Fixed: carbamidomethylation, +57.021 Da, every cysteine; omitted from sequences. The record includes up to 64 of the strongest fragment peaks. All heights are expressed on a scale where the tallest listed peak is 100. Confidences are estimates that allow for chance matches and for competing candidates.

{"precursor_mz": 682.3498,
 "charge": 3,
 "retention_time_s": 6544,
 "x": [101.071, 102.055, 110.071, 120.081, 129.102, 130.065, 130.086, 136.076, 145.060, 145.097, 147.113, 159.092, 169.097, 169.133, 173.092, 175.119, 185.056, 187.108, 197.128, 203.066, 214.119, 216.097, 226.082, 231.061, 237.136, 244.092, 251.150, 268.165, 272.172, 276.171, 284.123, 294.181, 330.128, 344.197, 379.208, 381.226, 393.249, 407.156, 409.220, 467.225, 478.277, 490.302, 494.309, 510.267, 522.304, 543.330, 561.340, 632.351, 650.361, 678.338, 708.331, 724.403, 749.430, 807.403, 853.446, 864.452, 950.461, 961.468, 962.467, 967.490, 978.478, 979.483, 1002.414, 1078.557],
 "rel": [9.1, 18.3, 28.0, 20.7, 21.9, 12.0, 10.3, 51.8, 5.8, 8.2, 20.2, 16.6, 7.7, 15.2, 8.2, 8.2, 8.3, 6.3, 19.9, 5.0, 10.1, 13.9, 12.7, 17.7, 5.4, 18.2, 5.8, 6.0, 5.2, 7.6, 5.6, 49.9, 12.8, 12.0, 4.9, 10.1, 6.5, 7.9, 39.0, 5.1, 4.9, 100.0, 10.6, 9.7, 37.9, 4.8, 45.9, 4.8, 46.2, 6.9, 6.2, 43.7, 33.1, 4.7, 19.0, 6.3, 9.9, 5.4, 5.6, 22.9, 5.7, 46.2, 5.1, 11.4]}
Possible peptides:
- ATVHIQVN(deam)DVNEYAPVFK (confident, 99%)
Modified residues: deamidation on N8 | Molecular formula: C93H141N23O29 | Monoisotopic mass: 2044.0266 Da | Mass error: +0.5 ppm | Share of listed intensity explained: 88% | Backbone bonds with an ion: 15 of 17 | From protein: Calsyntenin-1 (CLSTN1, O94985) | Residues: 148-165 | Precursor neutral mass: 2044.028 Da | Residues the ladder does not order: A1-T2, V3-H4
Fragment assignments:
| m/z | ion |
|---|---|
| 147.113 | y1 |
| 294.181 | y2 |
| 393.249 | y3 |
| 197.128 | y3^2 |
| 490.302 | y4 |
| 561.340 | y5 |
| 724.403 | y6 |
| 853.446 | y7 |
| 967.490 | y8 |
| 173.092 | b2 |
| 409.220 | b4 |
| 522.304 | b5 |
| 650.361 | b6 |
| 749.430 | b7 |
| 864.452 | b8 |
| 979.483 | b9 |
| 1078.557 | b10 |
| 129.102 | y1-H2O |
| 130.086 | y1-NH3 |
| 276.171 | y2-H2O |
| 950.461 | y8-NH3 |
| 632.351 | b6-H2O |
| 961.468 | b9-H2O |
| 145.097 | a2 |
| 381.226 | a4 |
| 494.309 | a5 |
| 169.097 | int(AP) |
| 203.066 | int(N(deam)D-CO) |
| 214.119 | int(VN) |
| 216.097 | int(NE-CO) |
| 226.082 | int(NE-H2O) |
| 231.061 | int(N(deam)D) |
| 237.136 | int(VH) |
| 244.092 | int(NE) |
| 251.150 | int(HI) |
| 268.165 | int(APV) |
| 330.128 | int(VN(deam)D) |
| 344.197 | int(PVF) |
| 379.208 | int(HIQ) |
| 407.156 | int(NEY) |
| 478.277 | int(VHIQ) |
| 101.071 | imm. Q |
| 102.055 | imm. E |
| 110.071 | imm. H |
| 120.081 | imm. F |
| 136.076 | imm. Y |
| 962.467 | b9-H2O iso1 |

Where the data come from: The sample was prepared from Homo sapiens. Protease: trypsin. The fragments were produced by HCD.